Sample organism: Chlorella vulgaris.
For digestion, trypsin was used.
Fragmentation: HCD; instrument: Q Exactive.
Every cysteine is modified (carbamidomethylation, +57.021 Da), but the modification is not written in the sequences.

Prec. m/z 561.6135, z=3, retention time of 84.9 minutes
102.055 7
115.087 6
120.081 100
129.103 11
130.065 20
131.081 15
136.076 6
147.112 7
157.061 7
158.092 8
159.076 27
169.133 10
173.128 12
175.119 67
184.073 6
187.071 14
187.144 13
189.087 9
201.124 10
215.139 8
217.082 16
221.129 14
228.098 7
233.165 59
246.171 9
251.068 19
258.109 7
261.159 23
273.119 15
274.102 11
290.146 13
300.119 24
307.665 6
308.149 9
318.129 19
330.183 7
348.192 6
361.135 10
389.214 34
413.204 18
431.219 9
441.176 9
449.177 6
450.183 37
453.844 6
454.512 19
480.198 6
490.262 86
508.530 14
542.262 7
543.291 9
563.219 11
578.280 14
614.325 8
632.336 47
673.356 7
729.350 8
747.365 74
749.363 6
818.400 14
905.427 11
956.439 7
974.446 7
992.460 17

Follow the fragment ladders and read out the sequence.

Precursor m/z = 561.6135, charge = 3+, neutral mass = 1681.819 Da.

y series from the C-terminal end, starting value H2O + H+ (19.018):
y1 175.119: +156.101 = R
y2 290.146: +115.027 = D
y3 389.214: +99.068 = V
y4 490.262: +101.048 = T
y6 632.336: +142.074 = a gap consistent with A + A
y7 747.365: +115.029 = D
y8 818.400: +71.035 = A
y9 905.427: +87.027 = S
y10 992.460: +87.033 = S
From the end of the y ladder to the whole peptide (MH+): 690.37 = a gap of unknown composition

b ladder from the N-terminus, baseline proton = 1.007:
b2 261.159: +260.152 = a gap (could be F + L/I, in either order)
b3 348.192: +87.033 = S
b5 578.280: +230.088 = a gap (could be E + T, in either order)

Given the precursor mass, the b ion at 578.280 and the y ion at 992.460 break bonds that are 113.09 apart: L/I

Putting the steps together: <260.152>S<230.088>LSSAD<142.074>TVDR. This is not a full sequence. L = Leu or Ile.

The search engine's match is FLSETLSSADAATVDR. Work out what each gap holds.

260.152 Da is FL, whose residues add up to 260.152.
230.088 Da is ET, whose residues add up to 230.090.
142.074 Da is AA, whose residues add up to 142.074.
The peptide's calculated mass is 1681.816 Da.

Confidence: 99%
Fragment matches: 102.055 (immonium E), 120.081 (immonium F), 131.081 (internal-SA-CO), 158.092 (y1-NH3+), 159.076 (internal-SA), 173.128 (internal-LS-CO), 175.119 (y1+), 187.071 (internal-AD), 187.144 (internal-TL-CO), 189.087 (internal-SE-CO), 201.124 (internal-LS), 215.139 (internal-TL), 217.082 (internal-SE), 233.165 (a2+), 258.109 (internal-ADA), 261.159 (b2+), 273.119 (y2-NH3+), 274.102 (internal-SAD), 290.146 (y2+), 300.119 (internal-SET-H2O), 307.665 (y6-H2O++), 318.129 (internal-SET), 330.183 (b3-H2O+), 348.192 (b3+), 361.135 (internal-SSAD), 389.214 (y3+), 490.262 (y4+), 543.291 (y5-H2O+), 578.280 (b5+), 614.325 (y6-H2O+), 632.336 (y6+), 673.356 (b6-H2O+), 729.350 (y7-H2O+), 747.365 (y7+), 818.400 (y8+), 905.427 (y9+), 974.446 (y10-H2O+), 992.460 (y10+)